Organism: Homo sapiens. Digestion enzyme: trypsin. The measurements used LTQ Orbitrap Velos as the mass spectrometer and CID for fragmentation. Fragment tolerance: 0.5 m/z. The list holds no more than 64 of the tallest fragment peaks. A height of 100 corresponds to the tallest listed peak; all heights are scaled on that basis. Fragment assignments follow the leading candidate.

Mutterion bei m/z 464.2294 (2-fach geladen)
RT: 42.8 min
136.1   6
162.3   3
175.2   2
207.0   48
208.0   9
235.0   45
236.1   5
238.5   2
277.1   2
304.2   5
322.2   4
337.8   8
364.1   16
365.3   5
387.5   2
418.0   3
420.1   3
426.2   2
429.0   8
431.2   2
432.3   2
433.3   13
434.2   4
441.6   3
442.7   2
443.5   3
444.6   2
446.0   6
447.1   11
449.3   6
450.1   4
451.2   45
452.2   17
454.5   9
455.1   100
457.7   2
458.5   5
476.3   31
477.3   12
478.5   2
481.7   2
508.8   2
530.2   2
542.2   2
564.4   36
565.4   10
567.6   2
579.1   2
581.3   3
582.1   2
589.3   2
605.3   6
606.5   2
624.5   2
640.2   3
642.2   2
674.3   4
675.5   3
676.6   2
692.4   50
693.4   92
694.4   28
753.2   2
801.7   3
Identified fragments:
175.2	y1
304.2	y2
451.2	y3
564.4	y4
693.4	y5
429.0	y6++
235.0	b2
364.1	b3
477.3	b4
624.5	b5
433.3	y3-H2O
207.0	a2
449.3	a4
455.1	p-H2O++
136.1	immonium Y
365.3	b3 13C
452.2	y3 13C
478.5	b4 13C
565.4	y4 13C
694.4	y5 13C
ID: AYEIFER
Probability: 99%
Other contenders: none found
Modified residues: none
Elemental formula: C43H62N10O13
Calculated monoisotopic mass: 926.4498 Da
Mass error: -6.0 ppm
Intensity explained: 69%
Cleavages seen: 6 of 6
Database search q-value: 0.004
Protein match: Nucleolar complex protein 4 homolog (NOC4L, Q9BVI4)
Protein positions: 475-481
Taxon: Homo sapiens